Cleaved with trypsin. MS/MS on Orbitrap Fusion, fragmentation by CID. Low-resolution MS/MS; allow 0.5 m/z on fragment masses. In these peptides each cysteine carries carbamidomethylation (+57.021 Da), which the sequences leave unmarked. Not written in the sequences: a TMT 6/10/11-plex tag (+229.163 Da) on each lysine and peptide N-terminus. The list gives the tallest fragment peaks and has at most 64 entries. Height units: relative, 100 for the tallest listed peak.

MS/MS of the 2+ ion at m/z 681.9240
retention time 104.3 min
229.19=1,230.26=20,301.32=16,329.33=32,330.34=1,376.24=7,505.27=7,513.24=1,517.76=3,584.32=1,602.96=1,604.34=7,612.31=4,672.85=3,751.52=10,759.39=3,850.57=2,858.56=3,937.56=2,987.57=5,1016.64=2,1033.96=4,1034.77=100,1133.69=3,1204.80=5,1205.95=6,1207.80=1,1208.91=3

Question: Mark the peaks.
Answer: {"376.24": "y1 +K", "505.27": "y2 +E", "604.34": "y3 +V", "751.52": "y4 +F", "850.57": "y5 +V", "937.56": "y6 +S", "1034.77": "y7 +P", "517.76": "y7^2", "329.33": "b1 +V", "513.24": "b3 +PS", "612.31": "b4 +V", "759.39": "b5 +F", "858.56": "b6 +V", "987.57": "b7 +E", "1016.64": "y7-18", "301.32": "a1", "672.85": "prec-18^2"}

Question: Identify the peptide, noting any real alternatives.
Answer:
  VPSVFVEK | 99%

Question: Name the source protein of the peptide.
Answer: Translocon-associated protein subunit beta (PAPYR_460, A0ABQ8UXJ0), residues 32 to 39.

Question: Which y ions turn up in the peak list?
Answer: y1, y2, y3, y4, y5, y6 and y7.